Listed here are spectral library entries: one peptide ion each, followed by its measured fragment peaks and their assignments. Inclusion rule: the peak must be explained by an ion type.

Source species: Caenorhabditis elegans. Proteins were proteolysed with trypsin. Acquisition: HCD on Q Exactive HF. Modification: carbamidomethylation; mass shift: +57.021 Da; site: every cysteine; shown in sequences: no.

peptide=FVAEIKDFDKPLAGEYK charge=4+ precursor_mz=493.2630
136.0753 <313> immonium Y
143.1177 <279> int(VA-CO)
147.1125 <391> y1
171.1123 <133> int(VA)
173.0918 <260> int(AE-CO)
201.0864 <315> int(AE)
219.1495 <1000> a2
242.1861 <114> int(IK)
244.1300 <92> int(KD)
247.1438 <314> b2
310.1749 <341> y2
389.2111 <136> y7++
468.2425 <130> int(PLAGE)
496.2398 <147> y4
567.2760 <472> y5
680.3669 <131> y6
705.8723 <132> y12++
777.4094 <626> y7
Posterior probability: 99%

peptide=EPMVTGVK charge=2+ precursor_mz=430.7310
70.0654 <579> immonium P
72.0810 <575> immonium V
74.0604 <39> immonium T
84.0444 <195> immonium E-H2O
84.0809 <351> immonium K-NH3
102.0553 <92> a1
104.0530 <695> immonium M
129.1024 <520> y1-H2O
130.0864 <307> y1-NH3
147.1126 <544> y1
209.0924 <712> b2-H2O
246.1808 <120> y2
258.1451 <114> int(VTG)
303.2030 <314> y3
340.1327 <746> b3-H2O
366.2091 <47> y7++
389.1848 <86> int(MVTG)
404.2502 <1000> y4
457.2132 <94> b4
503.3221 <394> y5
634.3586 <557> y6
Posterior probability: 99%